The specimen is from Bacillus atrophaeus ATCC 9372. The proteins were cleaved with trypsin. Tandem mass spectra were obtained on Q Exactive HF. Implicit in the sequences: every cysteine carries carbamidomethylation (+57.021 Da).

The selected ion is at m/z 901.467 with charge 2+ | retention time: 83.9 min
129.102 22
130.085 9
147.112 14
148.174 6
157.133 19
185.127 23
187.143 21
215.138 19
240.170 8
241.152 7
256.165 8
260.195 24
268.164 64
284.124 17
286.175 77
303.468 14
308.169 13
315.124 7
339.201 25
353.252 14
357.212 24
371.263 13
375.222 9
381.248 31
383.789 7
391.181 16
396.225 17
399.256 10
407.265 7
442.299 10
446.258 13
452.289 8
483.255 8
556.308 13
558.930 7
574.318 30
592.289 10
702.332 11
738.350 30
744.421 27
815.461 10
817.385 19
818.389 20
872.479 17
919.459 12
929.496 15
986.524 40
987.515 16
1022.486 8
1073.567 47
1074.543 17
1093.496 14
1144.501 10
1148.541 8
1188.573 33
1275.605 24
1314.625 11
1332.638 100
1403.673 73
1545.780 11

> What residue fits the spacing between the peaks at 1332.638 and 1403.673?
They sit 71.035 apart, and that matches alanine (A) (residue mass 71.037).

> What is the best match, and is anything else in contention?
ALTIAGSDSGGGAGIQADLK - 0.99

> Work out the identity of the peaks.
{"129.102": "y_1-H2O", "130.085": "y_1-NH3", "147.112": "y_1", "157.133": "a_2", "185.127": "b_2", "187.143": "int(LT-CO)", "215.138": "int(LT)", "260.195": "y_2", "268.164": "b_3-H2O", "286.175": "b_3", "357.212": "y_3-H2O", "371.263": "a_4", "375.222": "y_3", "381.248": "b_4-H2O", "399.256": "b_4", "446.258": "y_4", "452.289": "b_5-H2O", "556.308": "y_5-H2O", "574.318": "y_5", "702.332": "y_16^2+", "744.421": "y_7", "815.461": "y_8", "872.479": "y_9", "929.496": "y_10", "986.524": "y_11", "1073.567": "y_12", "1188.573": "y_13", "1275.605": "y_14", "1314.625": "y_15-H2O", "1332.638": "y_15", "1403.673": "y_16"}

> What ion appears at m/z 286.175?
Ion: b_3. m/z: 286.175. Corresponds to the first 3 residues (ALT), charge 1+.

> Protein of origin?
Hydroxymethylpyrimidine/phosphomethylpyrimidine kinase (BATR1942_03500, A0ABM5LUY3), residues 6 to 25.

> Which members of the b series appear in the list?
b2, b3 and b4.

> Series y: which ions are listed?
y1, y2, y3, y4, y5, y7, y8, y9, y10, y11, y12, y13, y14, y15 and y16.